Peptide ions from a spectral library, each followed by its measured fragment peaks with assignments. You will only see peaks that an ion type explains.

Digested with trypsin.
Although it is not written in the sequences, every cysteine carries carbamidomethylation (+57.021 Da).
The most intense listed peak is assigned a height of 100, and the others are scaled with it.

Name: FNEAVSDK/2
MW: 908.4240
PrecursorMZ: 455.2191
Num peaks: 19
72.081 17 imm V
84.044 3 imm E-H2O
84.081 22 imm K-NH3
87.055 3 imm N
88.039 3 imm D
120.081 100 imm F
129.102 30 y1-H2O
130.086 14 y1-NH3
147.112 22 y1
245.092 3 b2-NH3
258.144 3 int AVS
262.118 12 b2
262.141 4 y2
349.172 22 y3
374.132 4 b3-NH3
448.242 9 y4
519.277 9 y5
648.318 4 y6
762.356 5 y7
How sure: 99%